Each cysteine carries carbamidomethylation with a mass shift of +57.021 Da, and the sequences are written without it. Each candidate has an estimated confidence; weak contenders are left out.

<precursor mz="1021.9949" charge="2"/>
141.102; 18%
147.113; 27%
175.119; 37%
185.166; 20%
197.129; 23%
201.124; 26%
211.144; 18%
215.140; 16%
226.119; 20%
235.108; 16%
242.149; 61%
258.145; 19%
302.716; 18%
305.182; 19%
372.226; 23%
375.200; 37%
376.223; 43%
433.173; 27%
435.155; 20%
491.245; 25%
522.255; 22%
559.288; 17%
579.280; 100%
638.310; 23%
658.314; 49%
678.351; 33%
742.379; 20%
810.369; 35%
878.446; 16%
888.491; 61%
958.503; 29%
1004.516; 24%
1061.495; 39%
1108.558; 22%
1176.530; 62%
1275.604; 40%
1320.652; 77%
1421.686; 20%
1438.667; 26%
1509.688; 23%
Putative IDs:
1. LSLGYAYVN[Deamidated]FQQPADAER 98%
Mods: deamidation on N9
Chemical formula: C92H135N23O30
Precursor error: +0.4 ppm
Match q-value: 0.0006
Order not shown by the fragments: L1-S2, L3-Y5, F10-Q12, P13-D15, A16-E17
Identified fragments: 175.119 = y1; 201.124 = b2; 258.145 = internal SLG; 375.200 = y3; 522.255 = y9-H2O^2+; 638.310 = y11^2+; 658.314 = y6; 1061.495 = y9; 1176.530 = y10; 1275.604 = y11; 1438.667 = y12; 1509.688 = y13

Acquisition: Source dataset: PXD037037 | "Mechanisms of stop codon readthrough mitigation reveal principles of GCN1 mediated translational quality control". The study's record names Caenorhabditis elegans and Homo sapiens. Protein cleavage by trypsin. For these measurements the instrument was Q Exactive HF and fragmentation was done by HCD.